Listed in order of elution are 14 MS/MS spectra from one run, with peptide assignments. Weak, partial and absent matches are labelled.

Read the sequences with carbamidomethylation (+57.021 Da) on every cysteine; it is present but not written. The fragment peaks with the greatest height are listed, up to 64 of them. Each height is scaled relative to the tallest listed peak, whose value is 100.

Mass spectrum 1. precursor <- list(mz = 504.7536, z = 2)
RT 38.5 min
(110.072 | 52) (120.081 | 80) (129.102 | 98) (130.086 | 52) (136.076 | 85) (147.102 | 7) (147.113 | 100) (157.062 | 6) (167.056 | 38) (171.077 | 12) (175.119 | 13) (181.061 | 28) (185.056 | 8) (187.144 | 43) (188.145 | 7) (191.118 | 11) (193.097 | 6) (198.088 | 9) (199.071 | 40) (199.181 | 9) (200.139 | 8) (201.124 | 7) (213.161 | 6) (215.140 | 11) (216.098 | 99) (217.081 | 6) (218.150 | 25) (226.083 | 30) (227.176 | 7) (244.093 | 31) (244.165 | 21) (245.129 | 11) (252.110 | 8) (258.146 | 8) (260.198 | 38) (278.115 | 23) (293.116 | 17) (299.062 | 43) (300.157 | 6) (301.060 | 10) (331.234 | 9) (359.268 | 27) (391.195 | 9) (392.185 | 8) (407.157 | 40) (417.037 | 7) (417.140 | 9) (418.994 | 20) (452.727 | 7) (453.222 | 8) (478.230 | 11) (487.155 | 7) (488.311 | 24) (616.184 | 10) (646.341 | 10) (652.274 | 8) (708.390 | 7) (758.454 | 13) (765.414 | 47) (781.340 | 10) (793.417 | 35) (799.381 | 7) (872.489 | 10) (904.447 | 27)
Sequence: NEGGYEVIK
Match probability: 90%
Calculated monoisotopic mass: 1007.4924 Da
Intensity explained: 47%
Peak annotations: 147.113: y1 | 260.198: y2 | 359.268: y3 | 488.311: y4 | 708.390: y6 | 765.414: y7 | 244.093: b2 | 129.102: y1-H2O | 130.086: y1-NH3 | 226.083: b2-H2O | 216.098: a2 | 278.115: GGY internal | 407.157: EGGY internal | 136.076: imm Y

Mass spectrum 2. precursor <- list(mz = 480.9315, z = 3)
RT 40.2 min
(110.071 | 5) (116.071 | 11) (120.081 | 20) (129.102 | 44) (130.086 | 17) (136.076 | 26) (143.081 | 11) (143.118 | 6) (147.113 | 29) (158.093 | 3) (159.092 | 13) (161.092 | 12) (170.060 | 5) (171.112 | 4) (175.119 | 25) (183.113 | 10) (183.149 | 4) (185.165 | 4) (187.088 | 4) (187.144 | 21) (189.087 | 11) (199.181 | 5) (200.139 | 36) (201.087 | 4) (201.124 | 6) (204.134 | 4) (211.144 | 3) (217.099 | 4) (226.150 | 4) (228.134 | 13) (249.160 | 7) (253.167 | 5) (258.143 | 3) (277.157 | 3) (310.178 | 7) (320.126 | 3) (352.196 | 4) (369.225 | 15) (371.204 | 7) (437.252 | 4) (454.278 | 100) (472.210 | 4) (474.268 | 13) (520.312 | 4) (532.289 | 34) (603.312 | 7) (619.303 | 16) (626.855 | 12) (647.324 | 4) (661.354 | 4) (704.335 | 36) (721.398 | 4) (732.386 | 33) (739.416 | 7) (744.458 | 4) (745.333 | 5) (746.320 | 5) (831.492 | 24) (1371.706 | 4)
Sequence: none found

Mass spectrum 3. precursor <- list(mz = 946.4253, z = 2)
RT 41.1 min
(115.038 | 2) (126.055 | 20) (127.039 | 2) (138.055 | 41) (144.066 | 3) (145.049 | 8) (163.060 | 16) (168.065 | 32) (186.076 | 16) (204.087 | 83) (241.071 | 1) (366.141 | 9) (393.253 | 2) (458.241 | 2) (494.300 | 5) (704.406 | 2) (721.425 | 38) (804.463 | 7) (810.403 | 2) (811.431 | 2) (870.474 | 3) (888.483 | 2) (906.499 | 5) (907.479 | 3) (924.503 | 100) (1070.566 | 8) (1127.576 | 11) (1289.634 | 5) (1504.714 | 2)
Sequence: no confident match

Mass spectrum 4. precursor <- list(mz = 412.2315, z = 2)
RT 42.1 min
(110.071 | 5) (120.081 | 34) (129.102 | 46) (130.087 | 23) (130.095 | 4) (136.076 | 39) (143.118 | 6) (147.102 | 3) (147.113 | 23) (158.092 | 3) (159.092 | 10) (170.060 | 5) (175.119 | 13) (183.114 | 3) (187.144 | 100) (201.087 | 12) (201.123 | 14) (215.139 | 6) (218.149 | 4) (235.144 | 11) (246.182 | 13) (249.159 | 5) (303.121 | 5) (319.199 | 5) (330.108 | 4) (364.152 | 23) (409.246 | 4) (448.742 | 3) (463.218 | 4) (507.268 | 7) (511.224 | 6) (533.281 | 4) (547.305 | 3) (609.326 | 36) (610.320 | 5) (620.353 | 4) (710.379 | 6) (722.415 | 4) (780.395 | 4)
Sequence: TLAEYVK
Match probability: 80%
Other possibilities: none of these (20%)
Peak annotations: 147.113: y1 | 246.182: y2 | 409.246: y3 | 609.326: y5 | 722.415: y6 | 215.139: b2 | 129.102: y1-H2O | 130.087: y1-NH3 | 187.144: a2 | 201.087: AE internal | 364.152: AEY internal | 463.218: AEYV internal | 136.076: imm Y

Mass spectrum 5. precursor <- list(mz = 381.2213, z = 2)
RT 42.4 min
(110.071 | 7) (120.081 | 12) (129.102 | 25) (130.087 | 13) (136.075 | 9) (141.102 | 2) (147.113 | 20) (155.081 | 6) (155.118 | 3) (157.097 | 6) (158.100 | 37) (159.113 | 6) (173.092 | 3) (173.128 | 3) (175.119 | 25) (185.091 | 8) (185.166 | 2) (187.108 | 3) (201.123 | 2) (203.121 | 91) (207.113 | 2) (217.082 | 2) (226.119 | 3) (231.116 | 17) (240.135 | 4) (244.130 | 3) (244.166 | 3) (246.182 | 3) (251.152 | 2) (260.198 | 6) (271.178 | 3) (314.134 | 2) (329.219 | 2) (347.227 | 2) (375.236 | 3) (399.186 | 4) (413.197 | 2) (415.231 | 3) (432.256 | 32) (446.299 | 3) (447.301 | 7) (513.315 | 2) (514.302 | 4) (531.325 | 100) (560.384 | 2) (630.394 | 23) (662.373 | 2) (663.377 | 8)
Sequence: MVVGSLR
Match probability: 95%
Calculated monoisotopic mass: 760.4265 Da
Intensity explained: 65%
Peak annotations: 175.119: y1 | 375.236: y3 | 432.256: y4 | 531.325: y5 | 630.394: y6 | 231.116: b2 | 271.178: y2-NH3 | 415.231: y4-NH3 | 513.315: y5-H2O | 514.302: y5-NH3 | 203.121: a2 | 129.102: VG-CO internal | 157.097: VG internal | 173.128: SL-CO internal | 201.123: SL internal | 226.119: VGS-H2O internal | 244.130: VGS internal

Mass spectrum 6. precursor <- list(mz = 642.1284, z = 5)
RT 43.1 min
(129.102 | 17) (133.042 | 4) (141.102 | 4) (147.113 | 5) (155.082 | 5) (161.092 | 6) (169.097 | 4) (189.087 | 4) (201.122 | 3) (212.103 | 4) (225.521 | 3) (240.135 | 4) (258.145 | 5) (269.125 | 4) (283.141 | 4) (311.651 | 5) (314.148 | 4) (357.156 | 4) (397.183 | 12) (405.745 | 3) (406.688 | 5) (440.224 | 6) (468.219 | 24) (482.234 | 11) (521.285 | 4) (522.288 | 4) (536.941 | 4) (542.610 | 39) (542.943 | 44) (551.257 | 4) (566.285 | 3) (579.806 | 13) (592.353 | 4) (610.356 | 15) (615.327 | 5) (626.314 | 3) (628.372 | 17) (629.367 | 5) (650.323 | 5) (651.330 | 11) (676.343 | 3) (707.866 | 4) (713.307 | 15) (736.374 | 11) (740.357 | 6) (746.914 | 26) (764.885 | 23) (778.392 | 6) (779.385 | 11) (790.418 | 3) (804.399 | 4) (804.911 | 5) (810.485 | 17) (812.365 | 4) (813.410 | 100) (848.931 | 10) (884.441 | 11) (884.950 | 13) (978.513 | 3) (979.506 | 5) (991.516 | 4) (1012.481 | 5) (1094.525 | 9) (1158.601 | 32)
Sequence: none found

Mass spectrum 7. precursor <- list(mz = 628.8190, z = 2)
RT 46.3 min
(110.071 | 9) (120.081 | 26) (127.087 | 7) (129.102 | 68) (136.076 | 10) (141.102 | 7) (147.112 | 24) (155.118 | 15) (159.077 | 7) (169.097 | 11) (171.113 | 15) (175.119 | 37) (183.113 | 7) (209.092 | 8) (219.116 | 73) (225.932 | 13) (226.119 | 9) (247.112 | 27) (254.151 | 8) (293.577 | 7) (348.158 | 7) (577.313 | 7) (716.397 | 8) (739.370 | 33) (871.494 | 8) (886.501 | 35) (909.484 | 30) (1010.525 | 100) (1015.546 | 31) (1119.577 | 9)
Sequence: M[Oxidation]VTGISTYNVR
Match probability: 80%
Other possibilities: none of these (20%)
Peak annotations: 175.119: y1 | 739.370: y6 | 909.484: y8 | 1010.525: y9 | 247.112: b2 | 348.158: b3 | 183.113: b2-CH4SO | 219.116: a2 | 159.077: TG internal | 171.113: GI internal | 136.076: imm Y

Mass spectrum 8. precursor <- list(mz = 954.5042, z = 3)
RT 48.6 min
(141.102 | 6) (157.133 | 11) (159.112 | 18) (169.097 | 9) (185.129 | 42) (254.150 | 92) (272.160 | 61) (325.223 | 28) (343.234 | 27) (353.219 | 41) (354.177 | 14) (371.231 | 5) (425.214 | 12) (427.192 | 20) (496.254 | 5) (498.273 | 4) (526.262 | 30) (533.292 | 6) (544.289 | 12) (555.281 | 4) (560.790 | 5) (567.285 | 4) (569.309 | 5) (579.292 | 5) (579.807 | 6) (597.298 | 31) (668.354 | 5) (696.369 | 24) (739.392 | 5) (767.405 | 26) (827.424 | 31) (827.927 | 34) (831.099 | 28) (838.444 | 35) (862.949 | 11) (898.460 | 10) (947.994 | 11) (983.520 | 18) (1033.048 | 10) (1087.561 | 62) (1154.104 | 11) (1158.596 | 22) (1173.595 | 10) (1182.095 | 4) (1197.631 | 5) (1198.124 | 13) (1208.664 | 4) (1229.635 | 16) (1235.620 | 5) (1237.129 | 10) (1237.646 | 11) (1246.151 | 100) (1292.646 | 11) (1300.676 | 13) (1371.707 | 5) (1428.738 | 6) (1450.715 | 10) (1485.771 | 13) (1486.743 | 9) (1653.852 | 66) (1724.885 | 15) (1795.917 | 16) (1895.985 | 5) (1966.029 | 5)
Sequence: not identified

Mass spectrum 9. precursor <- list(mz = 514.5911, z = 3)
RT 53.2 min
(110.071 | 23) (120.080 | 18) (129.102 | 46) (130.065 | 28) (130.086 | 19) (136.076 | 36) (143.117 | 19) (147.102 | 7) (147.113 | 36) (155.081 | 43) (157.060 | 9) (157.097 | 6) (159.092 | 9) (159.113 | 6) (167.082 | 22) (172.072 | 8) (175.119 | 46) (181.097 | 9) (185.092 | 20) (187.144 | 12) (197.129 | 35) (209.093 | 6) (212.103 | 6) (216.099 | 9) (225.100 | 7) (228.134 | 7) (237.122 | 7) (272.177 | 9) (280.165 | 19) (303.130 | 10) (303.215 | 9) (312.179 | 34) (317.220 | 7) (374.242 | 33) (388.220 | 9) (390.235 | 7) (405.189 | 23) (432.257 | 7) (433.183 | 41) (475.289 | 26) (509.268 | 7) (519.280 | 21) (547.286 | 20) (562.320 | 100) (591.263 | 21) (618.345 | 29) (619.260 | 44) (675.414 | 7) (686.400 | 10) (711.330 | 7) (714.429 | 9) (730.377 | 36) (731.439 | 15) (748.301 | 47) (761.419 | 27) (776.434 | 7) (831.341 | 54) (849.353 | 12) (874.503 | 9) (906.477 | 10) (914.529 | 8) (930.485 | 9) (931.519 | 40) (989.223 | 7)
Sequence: EPSHWETISTGGLK
Match probability: 90%
Calculated monoisotopic mass: 1540.7522 Da
Intensity explained: 37%
Peak annotations: 147.113: y1 | 317.220: y3 | 159.113: y3²⁺ | 374.242: y4 | 475.289: y5 | 562.320: y6 | 129.102: y1-H2O | 130.086: y1-NH3 | 209.093: b2-H2O | 433.183: b4-H2O | 619.260: b5-H2O | 748.301: b6-H2O | 849.353: b7-H2O | 216.099: TGG internal | 228.134: GGL internal | 303.130: STGG internal | 110.071: imm H | 159.092: imm W

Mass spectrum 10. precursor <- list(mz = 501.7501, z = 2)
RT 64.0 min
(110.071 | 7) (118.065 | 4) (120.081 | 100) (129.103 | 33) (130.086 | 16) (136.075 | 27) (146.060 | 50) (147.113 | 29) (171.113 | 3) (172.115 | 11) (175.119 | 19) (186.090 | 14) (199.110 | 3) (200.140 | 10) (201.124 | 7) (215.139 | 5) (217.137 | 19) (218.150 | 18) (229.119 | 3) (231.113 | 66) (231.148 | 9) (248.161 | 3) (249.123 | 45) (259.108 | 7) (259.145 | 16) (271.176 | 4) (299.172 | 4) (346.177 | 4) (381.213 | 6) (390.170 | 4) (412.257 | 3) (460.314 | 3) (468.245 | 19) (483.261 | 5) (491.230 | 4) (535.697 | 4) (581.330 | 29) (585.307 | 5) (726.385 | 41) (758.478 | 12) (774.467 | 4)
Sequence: no reliable match

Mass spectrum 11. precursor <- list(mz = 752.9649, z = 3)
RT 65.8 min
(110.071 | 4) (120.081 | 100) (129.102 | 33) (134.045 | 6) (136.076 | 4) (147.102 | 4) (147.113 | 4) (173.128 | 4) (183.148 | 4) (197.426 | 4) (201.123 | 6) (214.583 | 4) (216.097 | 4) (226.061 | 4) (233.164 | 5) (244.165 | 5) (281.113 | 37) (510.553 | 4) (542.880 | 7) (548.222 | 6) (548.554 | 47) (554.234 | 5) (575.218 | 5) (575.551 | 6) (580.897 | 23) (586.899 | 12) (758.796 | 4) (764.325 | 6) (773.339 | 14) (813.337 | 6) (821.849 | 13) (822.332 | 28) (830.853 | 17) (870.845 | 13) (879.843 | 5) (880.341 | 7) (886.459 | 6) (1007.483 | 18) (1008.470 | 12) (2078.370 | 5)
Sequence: not identified

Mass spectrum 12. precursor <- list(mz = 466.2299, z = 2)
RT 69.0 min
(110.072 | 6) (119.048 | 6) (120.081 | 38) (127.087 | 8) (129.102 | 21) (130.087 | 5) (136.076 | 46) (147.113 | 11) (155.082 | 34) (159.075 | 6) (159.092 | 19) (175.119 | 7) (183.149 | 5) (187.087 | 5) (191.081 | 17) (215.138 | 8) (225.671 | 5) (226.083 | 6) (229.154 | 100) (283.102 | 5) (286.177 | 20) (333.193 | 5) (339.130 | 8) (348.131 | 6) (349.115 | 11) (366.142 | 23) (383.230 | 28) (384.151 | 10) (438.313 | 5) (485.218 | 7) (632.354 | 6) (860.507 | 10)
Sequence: ENGTFPGPL
Match probability: 80%
Other possibilities: none of these (20%)
Peak annotations: 229.154: y2 | 286.177: y3 | 383.230: y4 | 226.083: b2-H2O | 283.102: b3-H2O | 384.151: b4-H2O | 127.087: PG-CO internal | 155.082: PG internal | 159.075: GT internal | 120.081: imm F

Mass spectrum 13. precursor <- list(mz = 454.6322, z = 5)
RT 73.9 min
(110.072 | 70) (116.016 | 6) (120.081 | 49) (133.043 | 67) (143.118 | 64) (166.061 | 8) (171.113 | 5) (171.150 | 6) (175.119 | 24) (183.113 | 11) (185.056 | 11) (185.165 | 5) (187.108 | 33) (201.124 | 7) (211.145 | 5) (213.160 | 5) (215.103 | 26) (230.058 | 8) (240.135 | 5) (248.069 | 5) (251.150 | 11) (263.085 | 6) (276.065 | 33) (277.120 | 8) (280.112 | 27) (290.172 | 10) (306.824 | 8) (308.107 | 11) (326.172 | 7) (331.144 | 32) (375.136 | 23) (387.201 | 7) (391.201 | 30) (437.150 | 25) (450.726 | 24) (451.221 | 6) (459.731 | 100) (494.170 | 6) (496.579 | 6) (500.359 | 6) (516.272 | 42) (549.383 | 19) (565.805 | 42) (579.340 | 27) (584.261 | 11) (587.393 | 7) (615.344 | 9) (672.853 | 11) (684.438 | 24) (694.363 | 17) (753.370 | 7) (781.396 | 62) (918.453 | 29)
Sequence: not identified

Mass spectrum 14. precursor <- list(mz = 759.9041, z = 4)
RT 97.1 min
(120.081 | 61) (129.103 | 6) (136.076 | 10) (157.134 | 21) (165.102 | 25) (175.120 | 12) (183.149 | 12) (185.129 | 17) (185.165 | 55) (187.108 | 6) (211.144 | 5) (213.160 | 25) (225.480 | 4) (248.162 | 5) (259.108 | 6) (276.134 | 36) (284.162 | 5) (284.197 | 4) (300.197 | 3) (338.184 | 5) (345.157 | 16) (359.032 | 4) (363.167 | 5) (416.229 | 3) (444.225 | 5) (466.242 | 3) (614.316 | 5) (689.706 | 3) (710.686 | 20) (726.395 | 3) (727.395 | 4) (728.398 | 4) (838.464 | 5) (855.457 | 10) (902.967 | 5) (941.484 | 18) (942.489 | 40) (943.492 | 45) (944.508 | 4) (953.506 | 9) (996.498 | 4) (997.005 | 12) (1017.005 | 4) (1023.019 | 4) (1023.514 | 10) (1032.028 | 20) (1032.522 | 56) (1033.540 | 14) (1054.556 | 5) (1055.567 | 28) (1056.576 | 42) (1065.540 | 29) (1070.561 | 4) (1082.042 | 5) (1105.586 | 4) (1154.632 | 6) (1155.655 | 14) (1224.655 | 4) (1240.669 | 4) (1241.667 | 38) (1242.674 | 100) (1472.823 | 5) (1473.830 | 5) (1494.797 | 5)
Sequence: no reliable match

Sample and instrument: The sample analysed here came from Solanum lycopersicum. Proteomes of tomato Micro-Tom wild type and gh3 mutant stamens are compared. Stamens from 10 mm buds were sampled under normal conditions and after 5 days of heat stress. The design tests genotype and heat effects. Protein cleavage by trypsin. The measurements were made on Q Exactive.